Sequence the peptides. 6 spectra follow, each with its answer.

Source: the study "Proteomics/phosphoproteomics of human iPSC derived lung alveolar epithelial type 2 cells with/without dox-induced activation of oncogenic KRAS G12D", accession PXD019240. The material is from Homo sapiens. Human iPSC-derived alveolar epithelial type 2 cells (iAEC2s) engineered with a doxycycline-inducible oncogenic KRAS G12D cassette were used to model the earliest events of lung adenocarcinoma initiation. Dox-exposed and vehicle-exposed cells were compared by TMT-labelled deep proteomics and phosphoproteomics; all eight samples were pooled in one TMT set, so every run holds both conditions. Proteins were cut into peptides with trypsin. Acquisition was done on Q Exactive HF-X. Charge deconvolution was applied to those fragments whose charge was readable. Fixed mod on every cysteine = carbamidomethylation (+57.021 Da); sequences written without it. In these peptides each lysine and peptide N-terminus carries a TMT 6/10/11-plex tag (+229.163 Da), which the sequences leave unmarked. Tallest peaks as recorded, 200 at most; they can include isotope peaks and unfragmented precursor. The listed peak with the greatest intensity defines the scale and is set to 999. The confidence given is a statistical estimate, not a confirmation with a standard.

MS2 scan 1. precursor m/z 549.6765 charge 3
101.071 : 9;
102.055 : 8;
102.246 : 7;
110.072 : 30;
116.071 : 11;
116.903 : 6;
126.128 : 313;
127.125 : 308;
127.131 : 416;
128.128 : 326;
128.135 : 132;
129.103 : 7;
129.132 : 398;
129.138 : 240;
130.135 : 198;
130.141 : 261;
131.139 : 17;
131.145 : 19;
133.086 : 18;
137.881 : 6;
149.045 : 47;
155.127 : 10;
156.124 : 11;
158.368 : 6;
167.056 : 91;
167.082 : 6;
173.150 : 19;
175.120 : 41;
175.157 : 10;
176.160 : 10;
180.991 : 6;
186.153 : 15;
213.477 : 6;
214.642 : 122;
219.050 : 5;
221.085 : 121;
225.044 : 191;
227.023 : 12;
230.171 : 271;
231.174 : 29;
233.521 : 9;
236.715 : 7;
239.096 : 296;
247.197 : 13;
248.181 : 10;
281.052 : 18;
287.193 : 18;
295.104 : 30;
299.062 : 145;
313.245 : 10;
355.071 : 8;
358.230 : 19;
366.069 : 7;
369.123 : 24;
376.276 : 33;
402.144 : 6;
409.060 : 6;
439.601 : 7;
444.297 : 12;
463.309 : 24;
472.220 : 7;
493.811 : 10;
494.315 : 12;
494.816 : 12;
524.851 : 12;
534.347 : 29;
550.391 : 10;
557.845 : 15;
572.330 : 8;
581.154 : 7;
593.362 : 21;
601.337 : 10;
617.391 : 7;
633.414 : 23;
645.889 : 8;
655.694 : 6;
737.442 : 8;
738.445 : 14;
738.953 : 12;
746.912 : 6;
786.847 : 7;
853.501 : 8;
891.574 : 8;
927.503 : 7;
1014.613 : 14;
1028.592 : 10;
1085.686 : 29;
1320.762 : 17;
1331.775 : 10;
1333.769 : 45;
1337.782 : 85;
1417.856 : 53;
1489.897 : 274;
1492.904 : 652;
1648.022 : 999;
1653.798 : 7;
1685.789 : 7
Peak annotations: 101.071 [Q immonium]; 126.128 [tag reporter]; 127.125 [tag reporter]; 127.131 [tag reporter]; 128.128 [tag reporter]; 128.135 [tag reporter]; 129.132 [tag reporter]; 129.138 [tag reporter]; 130.135 [tag reporter]; 130.141 [tag reporter]; 131.139 [tag reporter]; 131.145 [tag reporter]; 230.171 [whole tag]; 231.174 [whole tag isotope]; 287.193 [b1+]; 358.230 [b2+]; 376.276 [y1+]; 463.309 [y2+]; 534.347 [y3+]; 633.414 [y4+]; 1014.613 [b7+]
Peptide matches:
  GAGGQGKVASK (confidence 90%)
Theoretical neutral mass: 1646.0084 Da | Source protein: Filamin-A (FLNA, P21333) | Order not fixed by the main ion series: G3-K7

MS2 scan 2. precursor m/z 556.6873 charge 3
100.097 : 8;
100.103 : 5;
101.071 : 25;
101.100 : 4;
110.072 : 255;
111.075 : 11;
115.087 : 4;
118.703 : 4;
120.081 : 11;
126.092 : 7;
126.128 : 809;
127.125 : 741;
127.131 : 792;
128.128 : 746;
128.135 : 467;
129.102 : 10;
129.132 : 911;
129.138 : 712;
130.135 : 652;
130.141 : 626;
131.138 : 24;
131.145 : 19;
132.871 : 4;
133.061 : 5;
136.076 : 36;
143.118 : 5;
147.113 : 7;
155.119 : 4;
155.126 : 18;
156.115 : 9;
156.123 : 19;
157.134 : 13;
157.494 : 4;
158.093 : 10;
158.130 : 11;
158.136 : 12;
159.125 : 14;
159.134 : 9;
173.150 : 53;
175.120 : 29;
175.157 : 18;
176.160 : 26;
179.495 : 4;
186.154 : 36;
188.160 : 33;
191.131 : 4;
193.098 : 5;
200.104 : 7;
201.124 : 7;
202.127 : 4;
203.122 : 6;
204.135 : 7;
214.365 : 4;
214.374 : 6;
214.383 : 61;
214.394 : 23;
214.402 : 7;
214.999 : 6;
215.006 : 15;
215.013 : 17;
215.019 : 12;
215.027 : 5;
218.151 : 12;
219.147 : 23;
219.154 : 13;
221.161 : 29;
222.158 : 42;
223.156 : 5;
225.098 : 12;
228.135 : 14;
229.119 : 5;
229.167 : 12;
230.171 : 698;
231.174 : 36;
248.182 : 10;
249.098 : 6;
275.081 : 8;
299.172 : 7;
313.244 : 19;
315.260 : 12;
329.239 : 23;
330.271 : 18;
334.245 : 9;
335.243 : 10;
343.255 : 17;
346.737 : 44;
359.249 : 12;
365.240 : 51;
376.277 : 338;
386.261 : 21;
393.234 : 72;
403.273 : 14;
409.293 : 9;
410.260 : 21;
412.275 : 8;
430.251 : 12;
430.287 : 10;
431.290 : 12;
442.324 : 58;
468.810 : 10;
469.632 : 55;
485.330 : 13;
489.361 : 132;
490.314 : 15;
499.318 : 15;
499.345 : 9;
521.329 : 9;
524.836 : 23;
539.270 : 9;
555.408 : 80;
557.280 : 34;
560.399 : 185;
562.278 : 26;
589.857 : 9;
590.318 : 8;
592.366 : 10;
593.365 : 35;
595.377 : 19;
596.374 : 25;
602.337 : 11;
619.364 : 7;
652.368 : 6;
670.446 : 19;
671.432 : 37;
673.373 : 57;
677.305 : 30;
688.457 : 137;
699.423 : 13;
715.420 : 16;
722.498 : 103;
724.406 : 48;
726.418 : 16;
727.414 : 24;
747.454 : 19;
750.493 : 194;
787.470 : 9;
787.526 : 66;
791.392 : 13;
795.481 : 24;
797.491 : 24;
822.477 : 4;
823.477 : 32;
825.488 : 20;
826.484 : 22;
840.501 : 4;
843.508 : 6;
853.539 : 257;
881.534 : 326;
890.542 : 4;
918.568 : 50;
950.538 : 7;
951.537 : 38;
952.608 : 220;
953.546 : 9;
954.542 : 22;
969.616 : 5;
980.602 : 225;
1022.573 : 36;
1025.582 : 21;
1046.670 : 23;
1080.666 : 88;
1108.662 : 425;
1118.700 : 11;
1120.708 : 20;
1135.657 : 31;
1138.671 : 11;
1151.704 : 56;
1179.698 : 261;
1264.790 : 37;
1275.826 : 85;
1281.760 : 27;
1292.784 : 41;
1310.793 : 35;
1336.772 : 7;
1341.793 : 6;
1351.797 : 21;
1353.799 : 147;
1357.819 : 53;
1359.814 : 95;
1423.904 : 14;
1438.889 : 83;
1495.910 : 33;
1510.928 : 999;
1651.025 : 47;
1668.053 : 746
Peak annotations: 101.071 [Q immonium]; 126.128 [tag reporter]; 127.125 [tag reporter]; 127.131 [tag reporter]; 128.128 [tag reporter]; 128.135 [tag reporter]; 129.132 [tag reporter]; 129.138 [tag reporter]; 130.135 [tag reporter]; 130.141 [tag reporter]; 131.138 [tag reporter]; 131.145 [tag reporter]; 136.076 [Y immonium]; 230.171 [whole tag]; 231.174 [whole tag isotope]; 299.172 [internal VQA]; 359.249 [y1-NH3+]; 365.240 [a1+]; 376.277 [y1+]; 393.234 [b1+]; 489.361 [y2+]; 560.399 [y3+]; 670.446 [y4-H2O+]; 671.432 [y4-NH3+]; 688.457 [y4+]; 722.498 [a2+]; 750.493 [b2+]; 787.526 [y5+]; 853.539 [a3+]; 881.534 [b3+]; 918.568 [y6+]; 952.608 [a4+]; 980.602 [b4+]; 1080.666 [a5+]; 1108.662 [b5+]; 1151.704 [a6+]; 1179.698 [b6+]; 1264.790 [a7+]; 1275.826 [y7+]; 1292.784 [b7+]; 1668.053 [precursor+]
Peptide matches:
  YKMVQAIK (confidence 99%)
Theoretical neutral mass: 1667.0413 Da | Source protein: Ethanolamine-phosphate cytidylyltransferase (PCYT2, Q99447) | Order not fixed by the main ion series: none

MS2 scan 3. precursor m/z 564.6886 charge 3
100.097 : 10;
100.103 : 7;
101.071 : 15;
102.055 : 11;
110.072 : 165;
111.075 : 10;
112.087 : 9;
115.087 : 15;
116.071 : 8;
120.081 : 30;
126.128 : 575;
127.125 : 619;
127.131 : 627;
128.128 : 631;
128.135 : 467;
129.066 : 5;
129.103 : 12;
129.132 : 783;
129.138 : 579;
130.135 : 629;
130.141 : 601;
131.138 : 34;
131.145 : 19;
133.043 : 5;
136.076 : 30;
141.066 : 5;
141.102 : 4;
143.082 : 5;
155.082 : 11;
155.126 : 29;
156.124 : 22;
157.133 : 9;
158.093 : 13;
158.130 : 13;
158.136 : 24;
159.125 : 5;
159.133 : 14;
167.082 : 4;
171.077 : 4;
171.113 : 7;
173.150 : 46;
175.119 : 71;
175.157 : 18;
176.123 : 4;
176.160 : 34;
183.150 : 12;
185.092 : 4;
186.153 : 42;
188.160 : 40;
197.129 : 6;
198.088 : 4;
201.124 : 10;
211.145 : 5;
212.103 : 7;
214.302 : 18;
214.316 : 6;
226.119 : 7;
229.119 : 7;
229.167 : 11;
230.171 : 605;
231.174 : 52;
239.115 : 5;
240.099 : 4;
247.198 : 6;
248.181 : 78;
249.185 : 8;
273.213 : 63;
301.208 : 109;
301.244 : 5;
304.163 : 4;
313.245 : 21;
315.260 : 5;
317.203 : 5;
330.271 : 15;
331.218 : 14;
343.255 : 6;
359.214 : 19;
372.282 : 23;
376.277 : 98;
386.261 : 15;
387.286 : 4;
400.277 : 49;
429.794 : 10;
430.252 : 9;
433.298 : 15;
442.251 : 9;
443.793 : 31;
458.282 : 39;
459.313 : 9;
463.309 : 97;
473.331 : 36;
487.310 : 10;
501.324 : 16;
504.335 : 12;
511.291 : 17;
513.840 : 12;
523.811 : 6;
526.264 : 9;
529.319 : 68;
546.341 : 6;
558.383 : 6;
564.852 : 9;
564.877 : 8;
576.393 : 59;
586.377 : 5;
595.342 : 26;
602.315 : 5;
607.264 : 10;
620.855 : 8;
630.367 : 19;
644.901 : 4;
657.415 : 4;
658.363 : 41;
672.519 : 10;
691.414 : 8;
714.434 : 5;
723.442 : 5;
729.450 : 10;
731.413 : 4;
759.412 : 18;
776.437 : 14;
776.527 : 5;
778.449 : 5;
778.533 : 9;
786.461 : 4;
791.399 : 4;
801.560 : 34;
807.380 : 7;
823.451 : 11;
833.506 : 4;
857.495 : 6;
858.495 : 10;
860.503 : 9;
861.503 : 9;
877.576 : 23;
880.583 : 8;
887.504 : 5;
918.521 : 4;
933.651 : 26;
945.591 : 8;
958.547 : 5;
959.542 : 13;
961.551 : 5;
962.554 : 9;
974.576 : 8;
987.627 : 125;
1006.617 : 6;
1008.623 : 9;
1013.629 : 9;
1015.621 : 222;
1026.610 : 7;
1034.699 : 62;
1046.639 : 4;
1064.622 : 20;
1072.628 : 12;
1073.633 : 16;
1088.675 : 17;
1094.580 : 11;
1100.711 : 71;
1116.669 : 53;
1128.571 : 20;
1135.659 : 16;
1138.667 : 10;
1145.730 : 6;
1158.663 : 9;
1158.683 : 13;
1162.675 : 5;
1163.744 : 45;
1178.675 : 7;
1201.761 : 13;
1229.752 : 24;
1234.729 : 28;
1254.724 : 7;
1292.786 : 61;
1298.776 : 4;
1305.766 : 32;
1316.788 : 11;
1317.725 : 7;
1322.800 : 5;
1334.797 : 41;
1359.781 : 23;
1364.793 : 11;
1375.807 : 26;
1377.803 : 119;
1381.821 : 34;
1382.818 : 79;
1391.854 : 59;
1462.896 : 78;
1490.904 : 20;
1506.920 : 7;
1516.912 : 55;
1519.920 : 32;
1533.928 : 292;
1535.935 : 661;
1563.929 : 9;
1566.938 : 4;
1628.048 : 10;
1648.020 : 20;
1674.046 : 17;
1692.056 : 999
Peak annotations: 102.055 [E immonium]; 126.128 [tag reporter]; 127.125 [tag reporter]; 127.131 [tag reporter]; 128.128 [tag reporter]; 128.135 [tag reporter]; 129.132 [tag reporter]; 129.138 [tag reporter]; 130.135 [tag reporter]; 130.141 [tag reporter]; 131.138 [tag reporter]; 131.145 [tag reporter]; 230.171 [whole tag]; 231.174 [whole tag isotope]; 273.213 [a1+]; 301.208 [b1+]; 372.282 [a2+]; 376.277 [y1+]; 400.277 [b2+]; 463.309 [y2+]; 501.324 [a3+]; 529.319 [b3+]; 558.383 [y3-H2O+]; 576.393 [y3+]; 630.367 [a4+]; 658.363 [b4+]; 731.413 [a5+]; 759.412 [b5+]; 933.651 [y4+]; 1034.699 [y5+]; 1088.675 [a6+]; 1116.669 [b6+]; 1145.730 [y6-H2O+]; 1163.744 [y6+]; 1201.761 [a7+]; 1229.752 [b7+]; 1292.786 [y7+]; 1298.776 [b8-H2O+]; 1316.788 [b8+]; 1391.854 [y8+]; 1692.056 [precursor+]
Peptide matches:
  AVEETKLSK (confidence 99%)
Theoretical neutral mass: 1691.0438 Da | Source protein: Sarcolemmal membrane-associated protein (SLMAP, Q14BN4) | Order not fixed by the main ion series: none

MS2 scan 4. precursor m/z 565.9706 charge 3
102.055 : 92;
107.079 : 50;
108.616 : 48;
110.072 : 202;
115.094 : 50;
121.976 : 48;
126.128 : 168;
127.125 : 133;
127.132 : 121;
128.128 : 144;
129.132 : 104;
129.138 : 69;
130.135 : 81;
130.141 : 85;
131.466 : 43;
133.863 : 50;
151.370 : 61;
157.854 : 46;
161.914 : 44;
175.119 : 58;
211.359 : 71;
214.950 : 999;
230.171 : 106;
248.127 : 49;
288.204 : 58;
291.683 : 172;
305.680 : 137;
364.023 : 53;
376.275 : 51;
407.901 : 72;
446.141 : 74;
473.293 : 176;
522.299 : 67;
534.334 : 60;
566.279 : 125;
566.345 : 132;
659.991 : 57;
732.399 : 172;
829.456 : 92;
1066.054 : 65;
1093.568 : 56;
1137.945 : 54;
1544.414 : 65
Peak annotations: 102.055 [E immonium]; 110.072 [H immonium]; 126.128 [tag reporter]; 127.125 [tag reporter]; 127.132 [tag reporter]; 128.128 [tag reporter]; 129.132 [tag reporter]; 129.138 [tag reporter]; 130.135 [tag reporter]; 130.141 [tag reporter]; 175.119 [y1+]; 230.171 [whole tag]; 305.680 [b4++]; 473.293 [b3+]; 732.399 [y7+]; 829.456 [y8+]
Peptide matches:
  VGSHEQPSGATLQR (confidence 90%)
Theoretical neutral mass: 1694.8903 Da | Source protein: Protein MTSS 2 (MTSS2, Q765P7) | Order not fixed by the main ion series: V1-S3, E5-Q6, S8-Q13

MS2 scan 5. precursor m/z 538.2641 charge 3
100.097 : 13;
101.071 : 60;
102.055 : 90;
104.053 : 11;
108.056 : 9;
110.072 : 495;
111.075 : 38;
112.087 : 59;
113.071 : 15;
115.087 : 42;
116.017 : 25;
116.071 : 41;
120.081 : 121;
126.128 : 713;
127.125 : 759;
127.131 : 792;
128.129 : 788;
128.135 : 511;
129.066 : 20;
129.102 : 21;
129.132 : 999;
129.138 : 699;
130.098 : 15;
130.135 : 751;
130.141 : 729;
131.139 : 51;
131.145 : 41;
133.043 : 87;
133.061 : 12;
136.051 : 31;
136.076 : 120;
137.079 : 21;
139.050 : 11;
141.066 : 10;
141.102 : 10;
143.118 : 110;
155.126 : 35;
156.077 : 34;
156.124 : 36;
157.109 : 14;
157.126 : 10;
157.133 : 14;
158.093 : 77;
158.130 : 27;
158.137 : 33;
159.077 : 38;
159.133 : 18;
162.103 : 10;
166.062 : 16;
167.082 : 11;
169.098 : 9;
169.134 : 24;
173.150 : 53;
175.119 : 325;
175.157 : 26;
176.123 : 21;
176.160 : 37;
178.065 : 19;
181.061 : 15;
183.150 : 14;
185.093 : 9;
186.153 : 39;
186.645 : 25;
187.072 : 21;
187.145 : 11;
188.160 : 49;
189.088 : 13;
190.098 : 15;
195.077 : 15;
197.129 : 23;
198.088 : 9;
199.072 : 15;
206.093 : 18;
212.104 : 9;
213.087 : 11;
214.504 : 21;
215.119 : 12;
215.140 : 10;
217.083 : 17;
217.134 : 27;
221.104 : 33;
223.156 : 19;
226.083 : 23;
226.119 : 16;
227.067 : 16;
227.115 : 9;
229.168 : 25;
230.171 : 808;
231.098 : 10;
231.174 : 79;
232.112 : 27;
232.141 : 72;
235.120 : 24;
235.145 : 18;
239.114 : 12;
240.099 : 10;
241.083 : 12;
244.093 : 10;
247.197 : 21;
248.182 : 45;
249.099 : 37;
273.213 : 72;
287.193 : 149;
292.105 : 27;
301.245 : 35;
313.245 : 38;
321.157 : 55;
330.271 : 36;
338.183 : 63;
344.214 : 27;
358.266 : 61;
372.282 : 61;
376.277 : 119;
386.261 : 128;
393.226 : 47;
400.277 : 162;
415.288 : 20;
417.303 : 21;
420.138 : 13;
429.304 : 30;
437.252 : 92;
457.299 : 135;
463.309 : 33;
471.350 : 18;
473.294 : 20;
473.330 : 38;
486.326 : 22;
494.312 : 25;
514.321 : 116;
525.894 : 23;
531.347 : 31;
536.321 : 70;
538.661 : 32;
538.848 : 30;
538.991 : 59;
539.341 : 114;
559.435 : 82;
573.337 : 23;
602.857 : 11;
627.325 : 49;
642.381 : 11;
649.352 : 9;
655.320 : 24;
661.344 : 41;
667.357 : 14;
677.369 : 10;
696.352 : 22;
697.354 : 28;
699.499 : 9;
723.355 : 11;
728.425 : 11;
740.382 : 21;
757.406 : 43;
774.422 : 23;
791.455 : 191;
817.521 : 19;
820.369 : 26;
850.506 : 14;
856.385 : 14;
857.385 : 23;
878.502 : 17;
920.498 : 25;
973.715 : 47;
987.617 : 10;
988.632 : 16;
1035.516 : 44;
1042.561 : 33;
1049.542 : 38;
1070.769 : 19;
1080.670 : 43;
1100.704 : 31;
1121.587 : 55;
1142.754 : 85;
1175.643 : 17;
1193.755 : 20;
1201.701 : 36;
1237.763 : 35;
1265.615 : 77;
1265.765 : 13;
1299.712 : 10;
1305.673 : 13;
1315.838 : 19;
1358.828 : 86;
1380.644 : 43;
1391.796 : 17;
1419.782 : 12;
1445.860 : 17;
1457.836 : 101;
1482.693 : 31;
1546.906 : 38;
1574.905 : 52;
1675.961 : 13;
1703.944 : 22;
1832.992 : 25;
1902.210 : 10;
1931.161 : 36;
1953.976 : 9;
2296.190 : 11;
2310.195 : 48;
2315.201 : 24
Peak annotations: 101.071 [Q immonium]; 112.087 [R-NH3 immonium]; 126.128 [tag reporter]; 127.125 [tag reporter]; 127.131 [tag reporter]; 128.129 [tag reporter]; 128.135 [tag reporter]; 129.132 [tag reporter]; 129.138 [tag reporter]; 130.135 [tag reporter]; 130.141 [tag reporter]; 131.139 [tag reporter]; 131.145 [tag reporter]; 133.043 [C(cam) immonium]; 136.076 [Y immonium]; 137.079 [Y immonium isotope]; 157.109 [y1-H2O+]; 158.093 [y1-NH3+]; 175.119 [y1+]; 176.123 [y1+ isotope]; 230.171 [whole tag]; 231.174 [whole tag isotope]; 287.193 [b1+]; 321.157 [y2-NH3+]; 338.183 [y2+]; 372.282 [a2+]; 400.277 [b2+]; 420.138 [internal CCV]; 437.252 [y3+]; 486.326 [a3+]; 514.321 [b3+]; 536.321 [y4+]; 642.381 [b4+]; 696.352 [y5+]; 740.382 [b5-NH3+]; 757.406 [b5+]; 856.385 [y6+]
Peptide matches:
  GLNQDCCVVYR (confidence 99%)
Theoretical neutral mass: 1611.7700 Da | Source protein: Serine/threonine-protein kinase A-Raf (ARAF, P10398) | Order not fixed by the main ion series: none

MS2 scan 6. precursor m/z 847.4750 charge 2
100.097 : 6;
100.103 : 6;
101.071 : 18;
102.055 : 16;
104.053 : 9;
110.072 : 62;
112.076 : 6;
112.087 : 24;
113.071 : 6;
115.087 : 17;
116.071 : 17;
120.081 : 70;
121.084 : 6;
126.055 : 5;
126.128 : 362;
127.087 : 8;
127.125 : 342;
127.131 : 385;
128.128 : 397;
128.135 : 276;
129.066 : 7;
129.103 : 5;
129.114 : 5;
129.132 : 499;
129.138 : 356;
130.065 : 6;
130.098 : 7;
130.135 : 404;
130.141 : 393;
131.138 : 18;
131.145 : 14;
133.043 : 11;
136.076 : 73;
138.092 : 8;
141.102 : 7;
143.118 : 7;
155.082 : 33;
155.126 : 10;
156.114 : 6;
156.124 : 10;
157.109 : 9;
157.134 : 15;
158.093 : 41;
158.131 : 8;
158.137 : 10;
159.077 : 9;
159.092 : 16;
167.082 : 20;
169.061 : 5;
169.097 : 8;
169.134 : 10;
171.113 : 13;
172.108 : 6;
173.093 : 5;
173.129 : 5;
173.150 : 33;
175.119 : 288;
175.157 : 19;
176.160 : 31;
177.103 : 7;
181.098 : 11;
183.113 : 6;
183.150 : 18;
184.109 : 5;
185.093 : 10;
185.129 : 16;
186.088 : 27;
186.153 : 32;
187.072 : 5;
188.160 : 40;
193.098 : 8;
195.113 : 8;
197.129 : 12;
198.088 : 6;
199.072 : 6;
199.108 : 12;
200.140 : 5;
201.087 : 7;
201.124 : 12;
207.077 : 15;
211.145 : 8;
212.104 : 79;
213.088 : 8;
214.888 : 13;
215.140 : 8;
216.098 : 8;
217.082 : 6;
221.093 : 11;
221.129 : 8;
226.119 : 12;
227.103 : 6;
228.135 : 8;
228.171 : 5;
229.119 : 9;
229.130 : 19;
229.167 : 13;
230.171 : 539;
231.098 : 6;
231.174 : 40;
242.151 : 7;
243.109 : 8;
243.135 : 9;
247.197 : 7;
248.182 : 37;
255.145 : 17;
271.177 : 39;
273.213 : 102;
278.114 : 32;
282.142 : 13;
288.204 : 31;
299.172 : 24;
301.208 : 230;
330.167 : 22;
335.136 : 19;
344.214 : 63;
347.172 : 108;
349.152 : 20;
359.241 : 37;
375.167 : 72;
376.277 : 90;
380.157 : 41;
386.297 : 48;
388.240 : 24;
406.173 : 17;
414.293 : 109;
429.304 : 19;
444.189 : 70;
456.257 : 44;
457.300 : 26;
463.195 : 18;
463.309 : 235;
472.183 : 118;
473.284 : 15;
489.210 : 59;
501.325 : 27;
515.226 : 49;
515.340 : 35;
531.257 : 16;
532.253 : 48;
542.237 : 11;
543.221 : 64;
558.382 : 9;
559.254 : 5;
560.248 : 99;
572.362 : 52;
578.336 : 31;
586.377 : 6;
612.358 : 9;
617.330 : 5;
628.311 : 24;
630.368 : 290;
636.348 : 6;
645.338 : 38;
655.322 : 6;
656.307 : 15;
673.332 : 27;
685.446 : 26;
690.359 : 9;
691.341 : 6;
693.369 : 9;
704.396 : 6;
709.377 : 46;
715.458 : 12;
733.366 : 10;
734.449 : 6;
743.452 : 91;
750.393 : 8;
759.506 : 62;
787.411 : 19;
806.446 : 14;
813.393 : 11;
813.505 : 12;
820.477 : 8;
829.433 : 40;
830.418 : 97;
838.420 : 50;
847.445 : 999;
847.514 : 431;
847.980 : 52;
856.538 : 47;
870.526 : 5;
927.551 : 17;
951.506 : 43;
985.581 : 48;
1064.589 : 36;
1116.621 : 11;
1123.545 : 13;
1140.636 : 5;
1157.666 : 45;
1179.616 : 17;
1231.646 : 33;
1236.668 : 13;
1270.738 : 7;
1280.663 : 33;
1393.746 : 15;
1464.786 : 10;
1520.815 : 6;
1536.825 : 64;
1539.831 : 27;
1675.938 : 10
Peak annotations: 102.055 [E immonium]; 104.053 [M immonium]; 126.128 [tag reporter]; 127.125 [tag reporter]; 127.131 [tag reporter]; 128.128 [tag reporter]; 128.135 [tag reporter]; 129.132 [tag reporter]; 129.138 [tag reporter]; 130.135 [tag reporter]; 130.141 [tag reporter]; 131.138 [tag reporter]; 131.145 [tag reporter]; 230.171 [whole tag]; 231.174 [whole tag isotope]; 273.213 [a1+]; 301.208 [b1+]; 330.167 [internal ITD]; 376.277 [y1+]; 386.297 [a2+]; 414.293 [b2+]; 463.309 [y2+]; 515.340 [b3+]; 578.336 [y3+]; 612.358 [b4-H2O+]; 630.368 [b4+]; 709.377 [y4+]; 715.458 [a5+]; 743.452 [b5+]; 838.420 [y5+]; 856.538 [b6+]; 951.506 [y6+]; 985.581 [b7+]; 1064.589 [y7+]; 1116.621 [b8+]; 1179.616 [y8+]; 1231.646 [b9+]; 1280.663 [y9+]; 1393.746 [y10+]
Peptide matches:
  AITDIIEMDSK (confidence 99%)
Theoretical neutral mass: 1692.9374 Da | Source protein: Rab5 GDP/GTP exchange factor (RABGEF1, Q9UJ41) | Order not fixed by the main ion series: none